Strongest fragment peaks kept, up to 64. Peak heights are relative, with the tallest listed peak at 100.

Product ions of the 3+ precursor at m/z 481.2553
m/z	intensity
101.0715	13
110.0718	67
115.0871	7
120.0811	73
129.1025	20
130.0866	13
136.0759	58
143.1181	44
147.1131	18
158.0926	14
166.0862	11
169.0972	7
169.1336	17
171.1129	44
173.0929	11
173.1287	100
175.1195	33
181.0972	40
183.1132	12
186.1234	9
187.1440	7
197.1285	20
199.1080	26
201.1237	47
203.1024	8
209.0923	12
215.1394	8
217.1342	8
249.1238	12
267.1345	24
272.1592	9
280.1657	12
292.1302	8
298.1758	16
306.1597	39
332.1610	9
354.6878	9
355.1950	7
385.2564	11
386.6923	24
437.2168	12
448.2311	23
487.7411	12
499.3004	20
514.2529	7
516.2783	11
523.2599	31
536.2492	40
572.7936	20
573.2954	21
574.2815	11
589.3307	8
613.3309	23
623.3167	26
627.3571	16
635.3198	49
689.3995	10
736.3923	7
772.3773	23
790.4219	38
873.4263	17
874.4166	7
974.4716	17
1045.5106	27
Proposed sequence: VPTVATTHVTEMR
Confidence: very strong, 99%
Modified residues: none
Share of listed intensity explained: 41%
Precursor neutral mass: 1440.744 Da
Cleavage: one end was not made by the enzyme
Residues whose order the peaks leave open: T10-E11
Peak assignments:
mz,ion
110.07,Imm-H
158.09,y1-NH3
169.13,a2
175.12,y1
197.13,b2
272.16,TVA internal
280.17,b3-H2O
298.18,b3
306.16,y2
386.69,y6^2
437.22,y7^2
448.23,y12^3
487.74,y8^2
514.25,y9-H2O^2
523.26,y9^2
536.25,y4
572.79,y10^2
573.30,y10^2 iso1
623.32,y11^2
635.32,y5
772.38,y6
873.43,y7
974.47,y8
1045.51,y9

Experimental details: The runs appear to be proteomic (1 µg total) injections of what may be sand samples, possibly extracted with acetic acid. They fall into two groups (e1 and e2) with three runs each. Apparently 1 µg total protein injected on a Q Exactive with a 12 cm column at room temperature; acetic acid may have been used in extraction. Enzyme used for proteolysis: trypsin. Fragmentation mode: HCD.